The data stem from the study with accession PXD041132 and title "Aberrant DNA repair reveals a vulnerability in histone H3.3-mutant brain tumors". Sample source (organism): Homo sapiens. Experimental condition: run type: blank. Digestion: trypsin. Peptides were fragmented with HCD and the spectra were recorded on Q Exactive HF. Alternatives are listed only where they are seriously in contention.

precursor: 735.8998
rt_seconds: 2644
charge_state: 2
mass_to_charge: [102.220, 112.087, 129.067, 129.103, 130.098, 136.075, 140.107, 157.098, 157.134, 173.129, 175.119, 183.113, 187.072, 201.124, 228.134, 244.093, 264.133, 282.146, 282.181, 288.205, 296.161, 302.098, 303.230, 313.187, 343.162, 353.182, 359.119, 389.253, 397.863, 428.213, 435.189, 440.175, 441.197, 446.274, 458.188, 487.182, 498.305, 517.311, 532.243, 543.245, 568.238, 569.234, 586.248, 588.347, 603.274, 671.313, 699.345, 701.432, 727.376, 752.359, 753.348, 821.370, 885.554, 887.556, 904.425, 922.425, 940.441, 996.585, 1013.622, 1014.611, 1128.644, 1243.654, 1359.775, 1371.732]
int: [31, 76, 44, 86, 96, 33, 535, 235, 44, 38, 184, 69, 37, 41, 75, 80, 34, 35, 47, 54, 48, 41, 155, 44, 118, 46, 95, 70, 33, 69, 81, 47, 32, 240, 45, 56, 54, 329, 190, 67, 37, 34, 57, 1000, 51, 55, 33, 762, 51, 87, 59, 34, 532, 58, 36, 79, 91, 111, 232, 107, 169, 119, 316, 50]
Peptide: VGADDQK[+56.0262]IAAGTLR
Assignment confidence: 90%
Monoisotopic mass: 1469.7838 Da; Mass error: +0.8 ppm; Explained intensity: 67%; Cleavages seen: 13 of 13; Neutral mass: 1469.785 Da
Peak assignments: {"immonium R-NH3": 112.087, "int GA": 129.067, "a2": 129.103, "b2": 157.098, "y1": 175.119, "int AD": 187.072, "b3": 228.134, "int DQ": 244.093, "y2": 288.205, "int ADD": 302.098, "int QK[+56.0262]": 313.187, "b4": 343.162, "int DDQ": 359.119, "y3": 389.253, "int DQK[+56.0262]": 428.213, "b5-H2O": 440.175, "y4": 446.274, "b5": 458.188, "y9-H2O^2": 498.305, "y5": 517.311, "int DDQK[+56.0262]": 543.245, "b6-H2O": 568.238, "b6": 586.248, "y6": 588.347, "y7": 701.432, "b7-H2O": 752.359, "b7-NH3": 753.348, "y8": 885.554, "y9-NH3": 996.585, "y9": 1013.622, "y10": 1128.644, "y11": 1243.654, "y13": 1371.732}